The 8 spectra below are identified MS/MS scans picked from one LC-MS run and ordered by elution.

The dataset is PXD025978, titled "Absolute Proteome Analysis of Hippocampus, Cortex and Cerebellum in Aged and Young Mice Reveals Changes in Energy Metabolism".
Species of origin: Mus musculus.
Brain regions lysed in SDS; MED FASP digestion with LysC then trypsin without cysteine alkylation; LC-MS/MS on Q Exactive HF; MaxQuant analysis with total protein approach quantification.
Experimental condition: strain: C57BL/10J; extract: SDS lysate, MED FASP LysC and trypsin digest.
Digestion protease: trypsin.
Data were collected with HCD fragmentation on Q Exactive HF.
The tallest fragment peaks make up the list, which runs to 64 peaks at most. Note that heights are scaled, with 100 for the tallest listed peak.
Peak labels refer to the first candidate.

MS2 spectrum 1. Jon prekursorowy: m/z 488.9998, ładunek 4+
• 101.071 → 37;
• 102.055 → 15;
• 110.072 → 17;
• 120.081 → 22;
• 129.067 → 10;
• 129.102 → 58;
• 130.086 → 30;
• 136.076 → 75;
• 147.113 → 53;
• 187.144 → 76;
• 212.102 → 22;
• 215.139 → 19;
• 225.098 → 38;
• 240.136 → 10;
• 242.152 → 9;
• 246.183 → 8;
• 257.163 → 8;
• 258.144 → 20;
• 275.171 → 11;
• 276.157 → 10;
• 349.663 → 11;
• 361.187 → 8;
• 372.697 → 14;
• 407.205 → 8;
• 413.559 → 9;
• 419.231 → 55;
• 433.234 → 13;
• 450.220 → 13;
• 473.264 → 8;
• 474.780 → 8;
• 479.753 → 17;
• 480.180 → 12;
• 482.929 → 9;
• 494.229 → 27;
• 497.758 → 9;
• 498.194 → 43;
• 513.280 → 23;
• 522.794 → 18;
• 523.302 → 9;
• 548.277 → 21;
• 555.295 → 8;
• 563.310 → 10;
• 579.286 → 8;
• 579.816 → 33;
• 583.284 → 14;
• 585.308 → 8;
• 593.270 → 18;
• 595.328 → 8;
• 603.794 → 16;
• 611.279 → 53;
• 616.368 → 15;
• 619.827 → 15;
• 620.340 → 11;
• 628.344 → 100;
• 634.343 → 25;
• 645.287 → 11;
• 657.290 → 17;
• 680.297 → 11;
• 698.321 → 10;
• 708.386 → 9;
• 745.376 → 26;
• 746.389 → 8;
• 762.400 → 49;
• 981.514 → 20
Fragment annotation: 147.113: y1; 275.171: y2; 473.264: y8 2+; 522.794: y9 2+; 579.816: y10 2+; 628.344: y11 2+; 419.231: y11 3+; 225.098: b2; 498.194: b5; 611.279: b6; 349.663: b7 2+; 129.102: y1-H2O; 130.086: y1-NH3; 257.163: y2-H2O; 258.144: y2-NH3; 619.827: y11-NH3 2+; 480.180: b5-H2O; 593.270: b6-H2O; 680.297: b7-H2O; 583.284: a6; 212.102: internal-PN; 242.152: internal-IQ; 101.071: Q immonium; 110.072: H immonium
Possible peptides:
  SHTGDLSPNVQSRDAIQK (high, 99%)

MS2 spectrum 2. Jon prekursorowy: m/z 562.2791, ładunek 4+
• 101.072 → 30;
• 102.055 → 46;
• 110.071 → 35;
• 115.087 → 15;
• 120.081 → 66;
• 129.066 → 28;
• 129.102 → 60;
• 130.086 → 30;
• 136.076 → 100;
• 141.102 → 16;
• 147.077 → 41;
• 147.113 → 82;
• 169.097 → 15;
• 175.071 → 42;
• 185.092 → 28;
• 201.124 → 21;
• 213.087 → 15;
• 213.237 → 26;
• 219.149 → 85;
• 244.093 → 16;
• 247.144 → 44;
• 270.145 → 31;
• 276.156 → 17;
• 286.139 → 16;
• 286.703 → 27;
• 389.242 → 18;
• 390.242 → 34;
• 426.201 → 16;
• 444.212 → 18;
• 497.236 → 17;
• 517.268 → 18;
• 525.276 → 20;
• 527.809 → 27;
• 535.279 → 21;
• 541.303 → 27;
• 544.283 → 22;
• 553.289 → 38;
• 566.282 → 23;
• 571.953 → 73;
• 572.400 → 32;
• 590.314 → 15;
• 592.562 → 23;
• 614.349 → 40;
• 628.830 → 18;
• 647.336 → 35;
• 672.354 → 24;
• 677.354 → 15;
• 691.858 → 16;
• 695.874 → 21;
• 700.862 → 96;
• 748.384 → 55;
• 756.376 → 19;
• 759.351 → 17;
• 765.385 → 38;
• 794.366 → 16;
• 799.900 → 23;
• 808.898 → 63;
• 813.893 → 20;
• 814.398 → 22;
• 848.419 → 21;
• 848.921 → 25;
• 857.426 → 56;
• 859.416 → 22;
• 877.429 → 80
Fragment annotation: 147.113: y1; 527.809: y9 2+; 628.830: y11 2+; 672.354: y12 2+; 700.862: y13 2+; 765.385: y14 2+; 808.898: y15 2+; 857.426: y16 2+; 571.953: y16 3+; 175.071: b2; 129.102: y1-H2O; 130.086: y1-NH3; 691.858: y13-H2O 2+; 756.376: y14-H2O 2+; 799.900: y15-H2O 2+; 848.419: y16-H2O 2+; 848.921: y16-NH3 2+; 244.093: b3-H2O; 444.212: b5-H2O; 147.077: a2; 102.055: E immonium; 110.071: H immonium
Possible peptides:
  SSSSLAPSEGSSDGERTLHTLK (fairly high, 90%)

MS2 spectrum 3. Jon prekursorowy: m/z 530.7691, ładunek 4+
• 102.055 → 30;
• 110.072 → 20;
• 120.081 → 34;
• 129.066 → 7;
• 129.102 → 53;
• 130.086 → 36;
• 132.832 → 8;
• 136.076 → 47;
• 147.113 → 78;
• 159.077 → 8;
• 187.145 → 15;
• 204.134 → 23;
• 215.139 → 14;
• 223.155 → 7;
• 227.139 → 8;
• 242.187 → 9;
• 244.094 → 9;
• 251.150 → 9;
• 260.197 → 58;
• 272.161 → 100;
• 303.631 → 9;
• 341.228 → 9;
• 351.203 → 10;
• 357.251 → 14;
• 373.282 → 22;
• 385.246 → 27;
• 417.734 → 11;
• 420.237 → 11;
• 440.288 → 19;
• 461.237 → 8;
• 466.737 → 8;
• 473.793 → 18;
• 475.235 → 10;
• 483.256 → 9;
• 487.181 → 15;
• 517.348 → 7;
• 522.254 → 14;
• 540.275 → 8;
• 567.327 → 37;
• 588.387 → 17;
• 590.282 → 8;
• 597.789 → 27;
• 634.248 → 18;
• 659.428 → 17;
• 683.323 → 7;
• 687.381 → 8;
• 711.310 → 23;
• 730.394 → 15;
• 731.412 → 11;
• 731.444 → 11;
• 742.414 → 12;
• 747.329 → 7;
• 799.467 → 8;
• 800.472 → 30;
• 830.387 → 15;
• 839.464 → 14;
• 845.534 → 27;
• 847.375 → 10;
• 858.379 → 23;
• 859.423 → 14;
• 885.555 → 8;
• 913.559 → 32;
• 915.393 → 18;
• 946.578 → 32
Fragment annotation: 147.113: y1; 440.288: y4; 742.414: y7; 839.464: y8; 420.237: y8 2+; 251.150: b2; 417.734: b8 2+; 483.256: b9 2+; 540.275: b10 2+; 597.789: b11 2+; 129.102: y1-H2O; 130.086: y1-NH3; 223.155: a2; 102.055: E immonium; 110.072: H immonium
Possible peptides:
  HLGRAELGMNDSPSQSPPVK (fairly high, 90%)
Likely interfering peptide: RLAPEYEAAATRLK, charge 3, m/z 530.30; its peaks: 260.197: y2; 341.228: b3; 517.348: y4; 567.327: b5; 588.387: y5; 730.394: b6

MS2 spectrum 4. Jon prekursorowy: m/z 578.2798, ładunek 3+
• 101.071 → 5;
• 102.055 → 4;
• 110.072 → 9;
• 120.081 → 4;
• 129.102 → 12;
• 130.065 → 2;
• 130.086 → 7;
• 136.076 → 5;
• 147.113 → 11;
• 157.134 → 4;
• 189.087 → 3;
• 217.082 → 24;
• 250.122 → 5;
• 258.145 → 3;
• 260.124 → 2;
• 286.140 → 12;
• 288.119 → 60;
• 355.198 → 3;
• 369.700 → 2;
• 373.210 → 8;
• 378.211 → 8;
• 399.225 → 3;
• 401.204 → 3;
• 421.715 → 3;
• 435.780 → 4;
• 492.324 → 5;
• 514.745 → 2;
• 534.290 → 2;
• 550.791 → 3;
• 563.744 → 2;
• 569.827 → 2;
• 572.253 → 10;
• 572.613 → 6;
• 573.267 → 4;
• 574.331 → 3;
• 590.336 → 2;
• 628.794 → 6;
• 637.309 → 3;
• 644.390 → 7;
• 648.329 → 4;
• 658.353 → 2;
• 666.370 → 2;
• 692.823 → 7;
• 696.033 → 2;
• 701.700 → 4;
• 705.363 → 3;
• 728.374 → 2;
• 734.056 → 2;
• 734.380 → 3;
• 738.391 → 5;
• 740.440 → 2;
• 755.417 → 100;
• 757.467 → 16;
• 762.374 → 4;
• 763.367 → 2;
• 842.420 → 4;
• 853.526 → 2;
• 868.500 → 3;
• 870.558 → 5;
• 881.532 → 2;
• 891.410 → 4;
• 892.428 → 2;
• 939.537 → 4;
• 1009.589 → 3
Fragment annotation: 147.113: y1; 250.122: y2; 590.336: y5; 705.363: y6; 842.420: y7; 421.715: y7 2+; 534.290: b4; 648.329: b5; 762.374: b6; 891.410: b7; 514.745: b8 2+; 572.253: b9 2+; 628.794: b10 2+; 692.823: b11 2+; 129.102: y1-H2O; 130.086: y1-NH3; 563.744: b9-NH3 2+; 734.380: a6; 572.613: parent-NH3 3+; 101.071: Q immonium; 102.055: E immonium; 110.072: H immonium; 120.081: F immonium
Possible peptides:
  RMFVNNEHDLQVCK (high, 99%)
Likely interfering peptide: GDLLLNRVQK, charge 2, m/z 578.35; its peaks: 286.140: b3; 399.225: b4; 757.467: y6; 870.558: y7

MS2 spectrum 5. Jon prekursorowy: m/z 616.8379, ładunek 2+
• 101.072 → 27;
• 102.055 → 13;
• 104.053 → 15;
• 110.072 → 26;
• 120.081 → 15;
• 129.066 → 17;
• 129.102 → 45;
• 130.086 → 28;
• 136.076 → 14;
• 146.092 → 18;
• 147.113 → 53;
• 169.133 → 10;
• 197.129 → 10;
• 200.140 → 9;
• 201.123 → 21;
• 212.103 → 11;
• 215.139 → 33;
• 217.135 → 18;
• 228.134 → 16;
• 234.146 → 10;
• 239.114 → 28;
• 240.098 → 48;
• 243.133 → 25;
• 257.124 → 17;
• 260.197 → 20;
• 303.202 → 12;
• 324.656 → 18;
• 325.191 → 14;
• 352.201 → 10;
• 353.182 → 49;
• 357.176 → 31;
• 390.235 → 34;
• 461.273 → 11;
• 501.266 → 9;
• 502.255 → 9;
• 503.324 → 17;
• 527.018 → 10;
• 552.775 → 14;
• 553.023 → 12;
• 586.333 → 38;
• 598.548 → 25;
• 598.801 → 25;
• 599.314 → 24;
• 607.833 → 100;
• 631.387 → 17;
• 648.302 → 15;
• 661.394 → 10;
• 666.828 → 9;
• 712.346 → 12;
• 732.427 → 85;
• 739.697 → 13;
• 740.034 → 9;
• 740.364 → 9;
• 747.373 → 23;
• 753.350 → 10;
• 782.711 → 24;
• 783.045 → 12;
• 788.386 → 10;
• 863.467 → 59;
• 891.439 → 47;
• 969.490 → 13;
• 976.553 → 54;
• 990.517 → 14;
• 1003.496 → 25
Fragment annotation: 147.113: y1; 303.202: y3; 390.235: y4; 503.324: y5; 631.387: y6; 732.427: y7; 863.467: y8; 976.553: y9; 257.124: b2; 129.102: y1-H2O; 130.086: y1-NH3; 239.114: b2-H2O; 240.098: b2-NH3; 352.201: b3-H2O; 353.182: b3-NH3; 712.346: b6-H2O; 969.490: b9-H2O; 101.072: a1; 607.833: parent-H2O 2+; 201.123: internal-IS; 104.053: M immonium
Possible peptides:
  QQLMTQISGVK (high, 99%)

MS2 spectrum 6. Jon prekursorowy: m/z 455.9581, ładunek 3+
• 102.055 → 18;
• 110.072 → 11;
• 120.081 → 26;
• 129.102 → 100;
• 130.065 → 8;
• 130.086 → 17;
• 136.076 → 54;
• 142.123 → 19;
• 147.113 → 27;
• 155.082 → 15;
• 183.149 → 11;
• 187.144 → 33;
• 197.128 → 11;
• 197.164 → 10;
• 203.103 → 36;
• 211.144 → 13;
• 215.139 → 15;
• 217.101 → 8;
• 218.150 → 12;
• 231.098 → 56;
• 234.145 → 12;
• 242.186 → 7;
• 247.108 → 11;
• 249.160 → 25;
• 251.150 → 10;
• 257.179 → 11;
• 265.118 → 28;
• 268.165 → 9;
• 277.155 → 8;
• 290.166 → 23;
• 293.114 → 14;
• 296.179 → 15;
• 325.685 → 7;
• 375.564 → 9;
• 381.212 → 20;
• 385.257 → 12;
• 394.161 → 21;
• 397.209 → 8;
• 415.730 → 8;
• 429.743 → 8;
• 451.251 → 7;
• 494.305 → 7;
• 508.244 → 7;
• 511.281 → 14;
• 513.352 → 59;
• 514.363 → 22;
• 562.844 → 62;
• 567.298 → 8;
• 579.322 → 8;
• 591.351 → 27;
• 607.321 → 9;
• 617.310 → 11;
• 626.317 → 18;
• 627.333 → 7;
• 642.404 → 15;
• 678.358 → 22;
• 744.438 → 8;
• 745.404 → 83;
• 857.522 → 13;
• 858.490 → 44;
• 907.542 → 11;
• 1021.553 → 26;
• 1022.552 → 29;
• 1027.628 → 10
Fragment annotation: 147.113: y1; 218.150: y2; 744.438: y7; 857.522: y8; 1027.628: y10; 562.844: y11 2+; 375.564: y11 3+; 242.186: b2; 129.102: y1-H2O; 130.086: y1-NH3; 102.055: E immonium
Possible peptides:
  KLPGIIARIGEAK (fairly high, 90%)
Likely interfering peptide: ITEYLCEPLRK, charge 3, m/z 455.58; its peaks: 215.139: b2; 513.352: y4; 745.404: y6; 858.490: y7; 1021.553: y8

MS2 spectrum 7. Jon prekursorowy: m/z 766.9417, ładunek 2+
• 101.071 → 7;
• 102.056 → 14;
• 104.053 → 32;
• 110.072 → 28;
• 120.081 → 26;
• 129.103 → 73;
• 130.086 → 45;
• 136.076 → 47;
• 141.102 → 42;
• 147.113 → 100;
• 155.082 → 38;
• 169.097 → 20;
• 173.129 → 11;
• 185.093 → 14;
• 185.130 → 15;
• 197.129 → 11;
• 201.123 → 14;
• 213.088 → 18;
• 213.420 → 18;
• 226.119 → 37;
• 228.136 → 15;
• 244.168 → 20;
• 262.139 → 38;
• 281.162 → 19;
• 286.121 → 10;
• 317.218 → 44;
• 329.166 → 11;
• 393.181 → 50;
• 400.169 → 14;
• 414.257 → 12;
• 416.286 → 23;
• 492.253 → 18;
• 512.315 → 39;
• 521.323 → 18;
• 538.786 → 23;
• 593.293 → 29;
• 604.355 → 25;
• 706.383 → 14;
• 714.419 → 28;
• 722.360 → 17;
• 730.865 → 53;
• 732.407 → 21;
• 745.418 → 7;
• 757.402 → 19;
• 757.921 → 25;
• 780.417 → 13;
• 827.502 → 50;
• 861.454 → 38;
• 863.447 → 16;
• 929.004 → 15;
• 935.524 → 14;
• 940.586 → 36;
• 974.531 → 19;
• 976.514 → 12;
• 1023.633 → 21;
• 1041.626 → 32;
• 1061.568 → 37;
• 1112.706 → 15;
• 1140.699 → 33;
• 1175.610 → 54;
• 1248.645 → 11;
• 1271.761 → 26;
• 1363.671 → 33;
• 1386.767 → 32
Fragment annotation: 147.113: y1; 262.139: y2; 393.181: y3; 492.253: y4; 593.293: y5; 706.383: y6; 714.419: b6; 827.502: b7; 414.257: b7 2+; 940.586: b8; 1041.626: b9; 521.323: b9 2+; 1140.699: b10; 1271.761: b11; 1386.767: b12; 129.103: y1-H2O; 130.086: y1-NH3; 1023.633: b9-H2O; 512.315: b9-H2O 2+; 1112.706: a10; 757.921: parent-H2O 2+; 102.056: E immonium; 104.053: M immonium
Possible peptides:
  LRETTIIITVMDK (high, 99%)

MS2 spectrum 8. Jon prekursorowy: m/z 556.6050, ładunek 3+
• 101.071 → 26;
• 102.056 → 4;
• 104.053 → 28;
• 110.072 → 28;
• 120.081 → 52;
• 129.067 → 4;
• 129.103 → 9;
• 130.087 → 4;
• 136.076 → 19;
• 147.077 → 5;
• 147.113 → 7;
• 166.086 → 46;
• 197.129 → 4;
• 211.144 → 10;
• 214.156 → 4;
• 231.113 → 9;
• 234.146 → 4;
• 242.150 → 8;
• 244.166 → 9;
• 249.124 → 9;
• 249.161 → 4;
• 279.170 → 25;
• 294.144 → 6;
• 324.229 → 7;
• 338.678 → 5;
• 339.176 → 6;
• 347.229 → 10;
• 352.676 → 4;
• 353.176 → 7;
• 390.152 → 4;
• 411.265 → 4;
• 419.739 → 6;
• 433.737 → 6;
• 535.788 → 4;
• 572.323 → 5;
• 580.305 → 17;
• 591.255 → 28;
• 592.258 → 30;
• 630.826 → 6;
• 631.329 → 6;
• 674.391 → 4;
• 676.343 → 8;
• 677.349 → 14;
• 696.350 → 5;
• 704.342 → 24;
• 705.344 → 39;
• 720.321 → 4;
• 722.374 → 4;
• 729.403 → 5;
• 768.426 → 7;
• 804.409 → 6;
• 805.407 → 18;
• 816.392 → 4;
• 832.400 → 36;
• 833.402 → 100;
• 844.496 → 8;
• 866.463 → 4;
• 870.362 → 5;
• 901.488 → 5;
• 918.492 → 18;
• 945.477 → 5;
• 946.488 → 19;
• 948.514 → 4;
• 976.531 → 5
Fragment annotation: 147.077: y1; 294.144: y2; 580.305: y9 2+; 630.826: y10 2+; 696.350: y11 2+; 129.067: y1-H2O; 390.152: b3-H2O; 102.056: a1; 249.124: a2; 101.071: Q immonium; 104.053: M immonium; 110.072: H immonium; 120.081: F immonium; 631.329: y10 2+ isotope
Possible peptides:
  EFMTPRQLSFHFQ (fairly high, 90%)
Likely interfering peptide: SRESMIQLF, charge 2, m/z 555.79; its peaks: 166.086: y1; 279.170: y2; 591.255: b5; 704.342: b6; 832.400: b7; 945.477: b8